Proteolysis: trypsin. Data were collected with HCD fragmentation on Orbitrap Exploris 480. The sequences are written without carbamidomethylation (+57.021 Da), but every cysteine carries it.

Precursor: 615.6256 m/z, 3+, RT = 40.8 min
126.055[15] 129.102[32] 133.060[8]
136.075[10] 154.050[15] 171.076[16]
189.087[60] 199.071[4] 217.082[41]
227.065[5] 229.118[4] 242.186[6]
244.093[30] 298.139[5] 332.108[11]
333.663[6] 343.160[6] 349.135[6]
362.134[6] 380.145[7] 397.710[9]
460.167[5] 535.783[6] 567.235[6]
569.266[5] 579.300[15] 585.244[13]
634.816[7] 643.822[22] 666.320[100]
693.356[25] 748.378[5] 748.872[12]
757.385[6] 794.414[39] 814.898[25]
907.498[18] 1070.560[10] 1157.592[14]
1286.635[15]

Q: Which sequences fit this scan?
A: SEDQVESYIKPSSYGR, 99%

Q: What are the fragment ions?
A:
  569.266 y5
  666.320 y6
  333.663 y6(2+)
  794.414 y7
  397.710 y7(2+)
  907.498 y8
  1070.560 y9
  535.783 y9(2+)
  1157.592 y10
  579.300 y10(2+)
  1286.635 y11
  643.822 y11(2+)
  693.356 y12(2+)
  757.385 y13(2+)
  814.898 y14(2+)
  217.082 b2
  332.108 b3
  460.167 b4
  634.816 y11-18(2+)
  748.378 y13-18(2+)
  748.872 y13-17(2+)
  199.071 b2-18
  189.087 a2
  229.118 int VE
  242.186 int IK
  244.093 int DQ
  343.160 int DQV
  362.134 int ESY-18
  380.145 int ESY
  136.075 imm Y

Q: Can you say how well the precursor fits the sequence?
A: Computed m/z 615.6269, giving -2.1 ppm error.

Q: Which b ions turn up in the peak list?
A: b2, b3 and b4.

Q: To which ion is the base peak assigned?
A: Peak m/z 666.320 -> y6: the last 6 residues (PSSYGR), charge 1+.

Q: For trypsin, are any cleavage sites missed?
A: No, none.